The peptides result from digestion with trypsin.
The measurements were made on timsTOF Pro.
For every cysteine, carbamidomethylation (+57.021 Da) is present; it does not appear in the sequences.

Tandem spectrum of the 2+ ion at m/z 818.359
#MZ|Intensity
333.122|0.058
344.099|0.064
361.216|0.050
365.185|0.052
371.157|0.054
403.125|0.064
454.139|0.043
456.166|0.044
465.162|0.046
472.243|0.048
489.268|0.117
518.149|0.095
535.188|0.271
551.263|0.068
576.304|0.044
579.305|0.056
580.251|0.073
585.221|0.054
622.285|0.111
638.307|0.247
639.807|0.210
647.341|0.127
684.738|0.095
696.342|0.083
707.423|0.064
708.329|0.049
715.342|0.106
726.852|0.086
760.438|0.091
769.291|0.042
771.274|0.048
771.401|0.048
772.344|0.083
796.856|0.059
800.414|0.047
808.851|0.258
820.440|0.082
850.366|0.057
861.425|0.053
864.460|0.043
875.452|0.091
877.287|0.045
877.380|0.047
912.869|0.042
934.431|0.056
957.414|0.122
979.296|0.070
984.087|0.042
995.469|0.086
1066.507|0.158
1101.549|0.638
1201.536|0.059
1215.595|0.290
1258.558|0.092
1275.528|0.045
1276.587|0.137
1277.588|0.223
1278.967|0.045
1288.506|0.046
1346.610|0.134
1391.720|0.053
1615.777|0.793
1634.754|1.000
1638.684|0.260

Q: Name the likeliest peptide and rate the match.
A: DSSMNPEDLASQSVR
Match probability: 99%
Close rivals: none

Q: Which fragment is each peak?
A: 333.122 is internal SMN, 361.216 is y3, 403.125 is b4-H2O, 472.243 is y4-NH3, 489.268 is y4, 518.149 is b5-NH3, 535.188 is b5, 576.304 is y5, 647.341 is y6, 708.329 is y13-H2O^2, 760.438 is y7, 875.452 is y8, 1101.549 is y10, 1215.595 is y11, 1275.528 is b12, 1346.610 is y12

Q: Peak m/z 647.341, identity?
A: You are looking at y6 at m/z 647.341, which corresponds to the last 6 residues (ASQSVR), charge 1+.

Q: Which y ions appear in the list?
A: y3, y4, y5, y6, y7, y8, y10, y11 and y12.

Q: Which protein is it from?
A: Septin-type G domain-containing protein (PDIGIT_LOCUS3122, A0A9W4U9E9), residues 299 to 313.